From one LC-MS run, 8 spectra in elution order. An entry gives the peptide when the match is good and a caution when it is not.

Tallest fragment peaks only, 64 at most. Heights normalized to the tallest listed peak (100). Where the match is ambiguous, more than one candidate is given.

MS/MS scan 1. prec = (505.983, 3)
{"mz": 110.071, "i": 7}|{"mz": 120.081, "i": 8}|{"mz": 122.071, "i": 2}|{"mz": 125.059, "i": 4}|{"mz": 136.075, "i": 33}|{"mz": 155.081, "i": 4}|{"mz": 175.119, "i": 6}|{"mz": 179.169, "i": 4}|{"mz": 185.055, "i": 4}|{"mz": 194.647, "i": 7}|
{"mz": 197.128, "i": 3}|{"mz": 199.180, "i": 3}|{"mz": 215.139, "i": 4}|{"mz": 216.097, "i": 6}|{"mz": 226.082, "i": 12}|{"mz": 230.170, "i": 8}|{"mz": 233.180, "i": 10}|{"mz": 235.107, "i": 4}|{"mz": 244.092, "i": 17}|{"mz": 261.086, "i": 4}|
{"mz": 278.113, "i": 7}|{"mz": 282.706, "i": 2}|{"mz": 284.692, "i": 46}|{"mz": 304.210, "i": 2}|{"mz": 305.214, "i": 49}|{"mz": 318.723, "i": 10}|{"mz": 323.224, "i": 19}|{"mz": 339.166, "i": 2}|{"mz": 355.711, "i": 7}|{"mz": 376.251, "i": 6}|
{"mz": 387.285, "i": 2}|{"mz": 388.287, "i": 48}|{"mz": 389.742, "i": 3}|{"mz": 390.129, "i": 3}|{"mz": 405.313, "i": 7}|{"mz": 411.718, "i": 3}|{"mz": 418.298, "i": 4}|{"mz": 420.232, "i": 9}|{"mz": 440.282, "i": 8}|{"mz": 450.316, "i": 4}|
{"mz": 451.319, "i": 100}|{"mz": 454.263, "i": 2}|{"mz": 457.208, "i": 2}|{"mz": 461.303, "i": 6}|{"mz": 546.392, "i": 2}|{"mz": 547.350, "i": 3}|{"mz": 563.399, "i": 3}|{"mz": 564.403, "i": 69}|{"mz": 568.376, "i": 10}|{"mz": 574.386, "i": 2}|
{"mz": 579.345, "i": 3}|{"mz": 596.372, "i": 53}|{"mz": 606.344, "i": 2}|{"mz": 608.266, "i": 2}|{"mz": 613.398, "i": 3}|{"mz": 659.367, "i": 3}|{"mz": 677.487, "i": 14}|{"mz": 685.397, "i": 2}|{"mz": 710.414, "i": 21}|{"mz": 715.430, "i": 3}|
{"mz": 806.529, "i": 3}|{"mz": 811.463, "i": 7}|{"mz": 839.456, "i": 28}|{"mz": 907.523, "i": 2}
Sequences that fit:
- K[+304.2071]YNELLK[+304.2071] - 0.65
Marked peaks: 451.32 -> y_1; 564.40 -> y_2; 282.71 -> y_2(2+); 677.49 -> y_3; 806.53 -> y_4; 596.37 -> b_2; 710.41 -> b_3; 355.71 -> b_3(2+); 839.46 -> b_4; 420.23 -> b_4(2+); 546.39 -> y_2-H2O; 579.35 -> b_2-NH3; 411.72 -> b_4-NH3(2+); 405.31 -> a_1; 568.38 -> a_2; 811.46 -> a_4; 216.10 -> NE-CO internal; 226.08 -> NE-H2O internal; 244.09 -> NE internal; 278.11 -> YN internal; 136.08 -> imm Y; 305.21 -> intact tag

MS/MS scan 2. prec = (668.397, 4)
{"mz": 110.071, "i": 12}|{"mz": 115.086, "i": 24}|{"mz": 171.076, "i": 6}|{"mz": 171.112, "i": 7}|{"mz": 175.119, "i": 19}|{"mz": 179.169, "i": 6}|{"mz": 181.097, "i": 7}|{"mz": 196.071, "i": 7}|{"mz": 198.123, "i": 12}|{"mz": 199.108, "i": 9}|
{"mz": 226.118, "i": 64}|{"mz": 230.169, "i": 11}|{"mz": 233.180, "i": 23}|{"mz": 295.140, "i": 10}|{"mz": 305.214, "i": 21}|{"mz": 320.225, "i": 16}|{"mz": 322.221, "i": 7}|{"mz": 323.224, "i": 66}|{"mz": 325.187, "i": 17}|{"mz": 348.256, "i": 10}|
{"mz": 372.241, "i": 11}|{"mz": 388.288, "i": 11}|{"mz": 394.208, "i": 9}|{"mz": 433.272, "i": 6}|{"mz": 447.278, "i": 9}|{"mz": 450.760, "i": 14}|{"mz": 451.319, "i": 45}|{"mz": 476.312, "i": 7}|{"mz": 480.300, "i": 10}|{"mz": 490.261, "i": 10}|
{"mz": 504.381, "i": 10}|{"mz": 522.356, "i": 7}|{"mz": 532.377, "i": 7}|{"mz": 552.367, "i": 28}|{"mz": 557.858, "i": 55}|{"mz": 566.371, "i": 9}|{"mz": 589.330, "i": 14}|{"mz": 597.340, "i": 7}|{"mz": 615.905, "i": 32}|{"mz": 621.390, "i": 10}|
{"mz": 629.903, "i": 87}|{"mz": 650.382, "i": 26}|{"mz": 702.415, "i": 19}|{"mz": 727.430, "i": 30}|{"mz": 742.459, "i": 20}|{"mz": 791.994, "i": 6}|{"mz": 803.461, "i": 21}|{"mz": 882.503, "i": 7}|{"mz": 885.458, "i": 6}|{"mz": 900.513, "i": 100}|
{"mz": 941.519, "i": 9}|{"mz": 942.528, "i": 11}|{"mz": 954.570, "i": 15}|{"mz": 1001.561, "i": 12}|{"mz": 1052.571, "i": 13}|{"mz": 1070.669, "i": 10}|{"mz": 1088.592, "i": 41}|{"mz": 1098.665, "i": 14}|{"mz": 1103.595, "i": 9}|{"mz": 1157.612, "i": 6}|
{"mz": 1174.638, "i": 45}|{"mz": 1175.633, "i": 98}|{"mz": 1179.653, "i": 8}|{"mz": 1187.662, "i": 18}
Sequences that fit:
- [+304.2071]-YTRK[+304.2071]VPQVSTPTLVEVSR at M+2 - 0.99
Marked peaks: 175.12 -> y_1; 490.26 -> y_4; 589.33 -> y_5; 702.42 -> y_6; 803.46 -> y_7; 900.51 -> y_8; 450.76 -> y_8(2+); 1001.56 -> y_9; 1088.59 -> y_10; 1187.66 -> y_11; 882.50 -> y_8-H2O; 325.19 -> VPQ internal; 305.21 -> intact tag

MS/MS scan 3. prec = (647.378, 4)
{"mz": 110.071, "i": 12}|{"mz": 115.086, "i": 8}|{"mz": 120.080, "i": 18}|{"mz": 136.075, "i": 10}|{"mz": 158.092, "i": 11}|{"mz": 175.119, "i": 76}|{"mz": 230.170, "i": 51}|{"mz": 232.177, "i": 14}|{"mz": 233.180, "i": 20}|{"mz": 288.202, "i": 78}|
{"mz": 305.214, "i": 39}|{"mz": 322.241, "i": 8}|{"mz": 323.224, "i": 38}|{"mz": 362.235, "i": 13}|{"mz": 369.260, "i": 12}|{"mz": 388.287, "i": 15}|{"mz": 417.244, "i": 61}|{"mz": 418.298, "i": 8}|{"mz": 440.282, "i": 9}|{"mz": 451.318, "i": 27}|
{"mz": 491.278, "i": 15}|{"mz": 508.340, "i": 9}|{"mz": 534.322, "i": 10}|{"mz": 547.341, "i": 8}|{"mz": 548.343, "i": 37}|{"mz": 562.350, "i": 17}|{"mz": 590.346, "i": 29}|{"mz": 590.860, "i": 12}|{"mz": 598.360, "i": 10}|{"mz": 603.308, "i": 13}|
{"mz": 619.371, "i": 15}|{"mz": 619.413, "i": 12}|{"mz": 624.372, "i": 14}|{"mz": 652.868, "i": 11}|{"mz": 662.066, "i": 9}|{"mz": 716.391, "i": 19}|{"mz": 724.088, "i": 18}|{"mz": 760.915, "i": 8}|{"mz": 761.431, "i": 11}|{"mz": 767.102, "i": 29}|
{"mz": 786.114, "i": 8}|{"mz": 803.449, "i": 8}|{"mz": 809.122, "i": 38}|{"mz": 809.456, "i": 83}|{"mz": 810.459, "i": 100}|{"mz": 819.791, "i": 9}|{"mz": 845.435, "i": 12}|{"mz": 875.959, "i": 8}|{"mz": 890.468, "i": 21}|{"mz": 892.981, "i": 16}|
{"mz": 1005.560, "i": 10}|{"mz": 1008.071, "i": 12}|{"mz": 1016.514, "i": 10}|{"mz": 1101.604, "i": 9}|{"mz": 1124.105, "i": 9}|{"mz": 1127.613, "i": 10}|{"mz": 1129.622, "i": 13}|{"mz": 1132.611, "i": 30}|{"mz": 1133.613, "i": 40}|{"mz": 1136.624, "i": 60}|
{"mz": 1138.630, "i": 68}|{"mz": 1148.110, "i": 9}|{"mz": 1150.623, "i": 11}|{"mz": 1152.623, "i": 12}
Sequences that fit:
- [+304.2071]-K[+304.2071]VTEENK[+304.2071]ELAN[+0.9840]ELR - 0.98
Marked peaks: 175.12 -> y_1; 288.20 -> y_2; 417.24 -> y_3; 603.31 -> y_5; 716.39 -> y_6; 845.44 -> y_7; 760.92 -> y_10(2+); 875.96 -> y_12(2+); 369.26 -> b_1(2+); 598.36 -> b_5(2+); 624.37 -> b_8(3+); 662.07 -> b_9(3+); 724.09 -> b_11(3+); 767.10 -> b_12(3+); 158.09 -> y_1-NH3; 305.21 -> intact tag

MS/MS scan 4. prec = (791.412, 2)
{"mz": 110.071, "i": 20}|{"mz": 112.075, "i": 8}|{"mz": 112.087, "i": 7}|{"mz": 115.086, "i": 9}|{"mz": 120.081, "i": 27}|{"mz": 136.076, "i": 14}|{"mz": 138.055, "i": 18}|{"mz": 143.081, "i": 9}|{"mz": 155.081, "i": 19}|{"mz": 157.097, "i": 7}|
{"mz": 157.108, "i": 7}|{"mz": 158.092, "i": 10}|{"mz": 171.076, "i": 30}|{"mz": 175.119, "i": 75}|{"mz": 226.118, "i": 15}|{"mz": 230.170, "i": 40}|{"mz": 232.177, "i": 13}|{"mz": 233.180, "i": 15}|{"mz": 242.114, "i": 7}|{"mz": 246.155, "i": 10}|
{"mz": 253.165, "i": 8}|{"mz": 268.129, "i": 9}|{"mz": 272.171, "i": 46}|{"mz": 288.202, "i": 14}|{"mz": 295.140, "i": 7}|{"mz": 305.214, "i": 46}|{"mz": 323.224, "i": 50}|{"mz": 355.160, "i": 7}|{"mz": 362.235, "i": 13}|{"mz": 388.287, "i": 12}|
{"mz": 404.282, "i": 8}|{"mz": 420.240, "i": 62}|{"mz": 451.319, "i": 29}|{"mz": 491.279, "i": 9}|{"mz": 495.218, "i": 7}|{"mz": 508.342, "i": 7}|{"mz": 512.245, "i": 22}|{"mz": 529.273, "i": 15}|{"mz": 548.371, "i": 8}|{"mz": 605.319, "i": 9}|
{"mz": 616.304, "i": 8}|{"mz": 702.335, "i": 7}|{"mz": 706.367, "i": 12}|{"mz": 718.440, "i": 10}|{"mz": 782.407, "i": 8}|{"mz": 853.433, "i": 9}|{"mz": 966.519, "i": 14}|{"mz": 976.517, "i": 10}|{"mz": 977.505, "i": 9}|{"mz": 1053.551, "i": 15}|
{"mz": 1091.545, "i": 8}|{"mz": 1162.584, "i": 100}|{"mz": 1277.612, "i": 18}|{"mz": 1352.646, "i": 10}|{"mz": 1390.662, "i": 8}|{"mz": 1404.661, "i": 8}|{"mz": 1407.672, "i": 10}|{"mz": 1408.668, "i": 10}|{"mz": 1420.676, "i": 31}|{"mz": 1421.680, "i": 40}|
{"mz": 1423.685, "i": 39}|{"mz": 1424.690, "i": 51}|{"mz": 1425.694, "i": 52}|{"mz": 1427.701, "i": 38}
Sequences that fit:
- [+304.2071]-N[+0.9840]ANTFISPQQ[+0.9840]R - 0.80
- [+304.2071]-N[+0.9840]ANTFISPQ[+0.9840]QR - 0.15
Marked peaks (first sequence): 175.12 -> y_1; 529.27 -> y_4; 616.30 -> y_5; 977.51 -> y_8; 1091.55 -> y_9; 1162.58 -> y_10; 420.24 -> b_1; 491.28 -> b_2; 605.32 -> b_3; 706.37 -> b_4; 853.43 -> b_5; 966.52 -> b_6; 1053.55 -> b_7; 157.11 -> y_1-H2O; 158.09 -> y_1-NH3; 512.25 -> y_4-NH3; 1390.66 -> b_10-NH3; 782.41 -> prec-H2O(2+); 355.16 -> PQQ[+0.9840] internal; 112.09 -> imm R-NH3; 120.08 -> imm F; 305.21 -> intact tag

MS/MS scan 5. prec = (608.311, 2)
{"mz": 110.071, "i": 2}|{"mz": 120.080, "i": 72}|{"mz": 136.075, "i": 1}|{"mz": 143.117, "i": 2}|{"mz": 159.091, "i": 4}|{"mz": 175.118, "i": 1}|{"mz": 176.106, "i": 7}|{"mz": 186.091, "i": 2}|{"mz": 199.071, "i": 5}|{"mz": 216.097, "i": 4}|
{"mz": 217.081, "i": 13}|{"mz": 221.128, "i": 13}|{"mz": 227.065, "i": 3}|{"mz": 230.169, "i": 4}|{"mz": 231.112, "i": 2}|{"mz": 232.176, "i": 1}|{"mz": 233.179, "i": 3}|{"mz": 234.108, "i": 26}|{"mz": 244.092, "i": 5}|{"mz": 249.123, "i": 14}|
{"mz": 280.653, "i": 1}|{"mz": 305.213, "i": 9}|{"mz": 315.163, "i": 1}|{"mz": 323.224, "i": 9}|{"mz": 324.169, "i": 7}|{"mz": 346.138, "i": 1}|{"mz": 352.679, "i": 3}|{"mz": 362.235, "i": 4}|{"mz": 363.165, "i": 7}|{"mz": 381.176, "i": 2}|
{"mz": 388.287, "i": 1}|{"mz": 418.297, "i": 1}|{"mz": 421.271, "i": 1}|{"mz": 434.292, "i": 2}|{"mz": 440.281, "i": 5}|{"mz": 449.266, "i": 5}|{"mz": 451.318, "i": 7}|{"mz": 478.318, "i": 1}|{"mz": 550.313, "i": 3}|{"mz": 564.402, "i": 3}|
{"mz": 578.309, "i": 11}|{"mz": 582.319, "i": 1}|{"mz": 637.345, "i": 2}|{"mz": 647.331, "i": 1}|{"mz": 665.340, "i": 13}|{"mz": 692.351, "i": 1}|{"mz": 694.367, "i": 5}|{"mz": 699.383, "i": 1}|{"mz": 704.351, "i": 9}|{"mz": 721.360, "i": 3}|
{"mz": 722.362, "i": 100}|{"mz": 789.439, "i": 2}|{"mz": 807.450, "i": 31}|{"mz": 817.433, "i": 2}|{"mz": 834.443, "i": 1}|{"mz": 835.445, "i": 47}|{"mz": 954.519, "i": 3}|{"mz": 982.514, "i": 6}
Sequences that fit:
- [+304.2071]-GSESGIFTN - 0.99
Marked peaks: 234.11 -> y_2; 381.18 -> y_3; 362.24 -> b_1; 449.27 -> b_2; 578.31 -> b_3; 665.34 -> b_4; 722.36 -> b_5; 835.45 -> b_6; 982.51 -> b_7; 216.10 -> y_2-H2O; 217.08 -> y_2-NH3; 363.17 -> y_3-H2O; 647.33 -> b_4-H2O; 704.35 -> b_5-H2O; 817.43 -> b_6-H2O; 421.27 -> a_2; 550.31 -> a_3; 637.35 -> a_4; 694.37 -> a_5; 807.45 -> a_6; 954.52 -> a_7; 221.13 -> FT-CO internal; 231.11 -> FT-H2O internal; 249.12 -> FT internal; 120.08 -> imm F; 305.21 -> intact tag

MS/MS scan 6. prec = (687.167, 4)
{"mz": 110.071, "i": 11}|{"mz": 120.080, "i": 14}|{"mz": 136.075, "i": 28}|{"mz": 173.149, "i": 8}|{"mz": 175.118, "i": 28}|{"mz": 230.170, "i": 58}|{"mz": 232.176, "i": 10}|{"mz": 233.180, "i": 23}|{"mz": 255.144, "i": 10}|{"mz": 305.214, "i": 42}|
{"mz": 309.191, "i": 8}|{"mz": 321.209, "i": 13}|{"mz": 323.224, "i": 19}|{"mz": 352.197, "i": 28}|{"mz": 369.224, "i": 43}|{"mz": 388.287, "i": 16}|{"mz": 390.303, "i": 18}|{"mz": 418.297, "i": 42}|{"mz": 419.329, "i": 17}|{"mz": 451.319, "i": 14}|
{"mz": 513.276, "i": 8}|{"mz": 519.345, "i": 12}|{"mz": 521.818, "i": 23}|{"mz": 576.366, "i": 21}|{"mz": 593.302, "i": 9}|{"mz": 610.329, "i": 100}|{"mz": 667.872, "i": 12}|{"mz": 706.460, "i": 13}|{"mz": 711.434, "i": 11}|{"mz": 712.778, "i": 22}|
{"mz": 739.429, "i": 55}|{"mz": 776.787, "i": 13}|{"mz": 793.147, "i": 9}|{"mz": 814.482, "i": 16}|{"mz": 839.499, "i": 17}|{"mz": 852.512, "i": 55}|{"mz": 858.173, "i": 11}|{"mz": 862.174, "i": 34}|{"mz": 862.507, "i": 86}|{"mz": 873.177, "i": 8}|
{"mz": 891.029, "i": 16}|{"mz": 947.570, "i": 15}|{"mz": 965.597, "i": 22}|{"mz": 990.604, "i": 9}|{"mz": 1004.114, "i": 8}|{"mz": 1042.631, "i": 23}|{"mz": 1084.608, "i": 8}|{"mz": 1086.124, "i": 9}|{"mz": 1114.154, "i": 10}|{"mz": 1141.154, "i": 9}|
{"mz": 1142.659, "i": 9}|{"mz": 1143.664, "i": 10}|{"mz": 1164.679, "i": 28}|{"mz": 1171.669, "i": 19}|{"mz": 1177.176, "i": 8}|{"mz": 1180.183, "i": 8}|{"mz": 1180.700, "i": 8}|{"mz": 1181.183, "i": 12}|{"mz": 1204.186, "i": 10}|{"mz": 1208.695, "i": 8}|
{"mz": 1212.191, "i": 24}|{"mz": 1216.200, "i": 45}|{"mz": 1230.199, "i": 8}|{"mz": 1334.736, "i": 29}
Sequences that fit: no confident match

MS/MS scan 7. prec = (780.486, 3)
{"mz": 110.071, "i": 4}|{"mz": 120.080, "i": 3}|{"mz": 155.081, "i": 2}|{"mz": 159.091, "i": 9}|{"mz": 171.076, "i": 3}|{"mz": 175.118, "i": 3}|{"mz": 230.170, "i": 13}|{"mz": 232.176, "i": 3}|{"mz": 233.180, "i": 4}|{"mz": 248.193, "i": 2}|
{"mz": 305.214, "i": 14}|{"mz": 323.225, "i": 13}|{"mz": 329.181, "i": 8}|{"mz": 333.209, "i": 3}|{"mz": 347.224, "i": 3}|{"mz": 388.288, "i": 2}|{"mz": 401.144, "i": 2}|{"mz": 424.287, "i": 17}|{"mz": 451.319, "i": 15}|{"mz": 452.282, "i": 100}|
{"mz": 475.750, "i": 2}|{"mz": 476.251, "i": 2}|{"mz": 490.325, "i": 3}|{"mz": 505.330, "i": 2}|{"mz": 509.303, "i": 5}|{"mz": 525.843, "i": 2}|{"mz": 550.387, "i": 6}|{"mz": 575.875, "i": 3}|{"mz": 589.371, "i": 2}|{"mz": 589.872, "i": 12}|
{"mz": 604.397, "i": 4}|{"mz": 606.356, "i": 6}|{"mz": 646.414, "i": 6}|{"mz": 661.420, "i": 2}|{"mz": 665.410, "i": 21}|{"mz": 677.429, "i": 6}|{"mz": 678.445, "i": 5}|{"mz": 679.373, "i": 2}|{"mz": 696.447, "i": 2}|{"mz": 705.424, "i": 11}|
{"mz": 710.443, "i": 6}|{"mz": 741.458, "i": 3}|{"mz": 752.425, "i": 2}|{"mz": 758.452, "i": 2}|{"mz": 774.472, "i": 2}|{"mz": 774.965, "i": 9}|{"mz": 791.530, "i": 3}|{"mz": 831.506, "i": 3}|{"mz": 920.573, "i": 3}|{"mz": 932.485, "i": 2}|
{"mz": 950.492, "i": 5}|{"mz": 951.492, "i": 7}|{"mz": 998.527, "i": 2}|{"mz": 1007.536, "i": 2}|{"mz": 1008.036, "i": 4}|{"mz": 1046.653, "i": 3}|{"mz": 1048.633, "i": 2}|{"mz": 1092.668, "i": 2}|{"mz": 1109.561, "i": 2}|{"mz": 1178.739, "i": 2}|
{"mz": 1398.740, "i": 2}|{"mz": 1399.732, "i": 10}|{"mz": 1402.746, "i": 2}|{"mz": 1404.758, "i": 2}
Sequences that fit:
- [+304.2071]-K[+304.2071]VE[+14.0157]AQLQELQVK[+304.2071] - 0.90
Marked peaks: 451.32 -> y_1; 550.39 -> y_2; 678.45 -> y_3; 791.53 -> y_4; 920.57 -> y_5; 1048.63 -> y_6; 490.33 -> b_3(2+); 525.84 -> b_4(2+); 1178.74 -> b_5; 589.87 -> b_5(2+); 646.41 -> b_6(2+); 710.44 -> b_7(2+); 774.97 -> b_8(2+); 831.51 -> b_9(2+); 661.42 -> y_3-NH3; 305.21 -> intact tag

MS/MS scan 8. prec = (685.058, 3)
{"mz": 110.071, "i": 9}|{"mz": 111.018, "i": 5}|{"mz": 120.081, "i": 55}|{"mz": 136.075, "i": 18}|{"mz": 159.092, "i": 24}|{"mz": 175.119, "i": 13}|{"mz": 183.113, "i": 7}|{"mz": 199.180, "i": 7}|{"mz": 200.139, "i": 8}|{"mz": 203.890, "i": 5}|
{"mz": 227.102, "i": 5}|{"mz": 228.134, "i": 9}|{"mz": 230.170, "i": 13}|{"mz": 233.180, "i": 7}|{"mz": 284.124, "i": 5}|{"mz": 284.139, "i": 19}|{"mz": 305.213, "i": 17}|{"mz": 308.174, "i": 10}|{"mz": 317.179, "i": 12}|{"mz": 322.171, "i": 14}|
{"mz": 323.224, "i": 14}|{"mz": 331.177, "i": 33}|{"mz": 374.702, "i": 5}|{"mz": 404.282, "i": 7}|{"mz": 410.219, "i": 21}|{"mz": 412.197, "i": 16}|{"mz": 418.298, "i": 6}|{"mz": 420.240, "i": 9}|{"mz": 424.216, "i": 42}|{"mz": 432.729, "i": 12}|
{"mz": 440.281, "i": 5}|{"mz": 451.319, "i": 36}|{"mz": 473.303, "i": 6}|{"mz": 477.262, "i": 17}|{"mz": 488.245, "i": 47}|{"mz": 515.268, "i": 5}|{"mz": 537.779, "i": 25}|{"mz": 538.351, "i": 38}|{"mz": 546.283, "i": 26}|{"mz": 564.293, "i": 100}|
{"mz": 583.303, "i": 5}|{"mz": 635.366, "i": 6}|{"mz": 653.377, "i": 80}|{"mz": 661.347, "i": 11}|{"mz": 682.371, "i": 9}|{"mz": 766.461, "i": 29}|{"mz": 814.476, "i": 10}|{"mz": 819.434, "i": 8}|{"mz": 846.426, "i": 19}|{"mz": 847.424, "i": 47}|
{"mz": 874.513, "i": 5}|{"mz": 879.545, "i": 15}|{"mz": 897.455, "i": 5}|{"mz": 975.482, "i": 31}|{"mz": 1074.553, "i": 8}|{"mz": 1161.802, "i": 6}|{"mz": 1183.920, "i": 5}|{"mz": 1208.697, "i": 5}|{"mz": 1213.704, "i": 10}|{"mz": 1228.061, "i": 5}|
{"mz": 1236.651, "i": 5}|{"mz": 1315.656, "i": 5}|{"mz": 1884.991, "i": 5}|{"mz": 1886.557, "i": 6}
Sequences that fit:
- [+304.2071]-GDSPWQVVLLDSK[+304.2071] at M+1 - 0.99
Marked peaks: 451.32 -> y_1; 538.35 -> y_2; 653.38 -> y_3; 766.46 -> y_4; 879.55 -> y_5; 440.28 -> y_5(2+); 477.26 -> b_2; 564.29 -> b_3; 661.35 -> b_4; 847.42 -> b_5; 975.48 -> b_6; 1074.55 -> b_7; 635.37 -> y_3-H2O; 546.28 -> b_3-H2O; 819.43 -> a_5; 200.14 -> QV-CO internal; 228.13 -> QV internal; 284.14 -> PW internal; 412.20 -> PWQ internal; 159.09 -> imm W; 305.21 -> intact tag

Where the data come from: The sample material stems from Homo sapiens. Digestion was done with trypsin. For these measurements the instrument was Orbitrap Exploris 480 and fragmentation was done by HCD.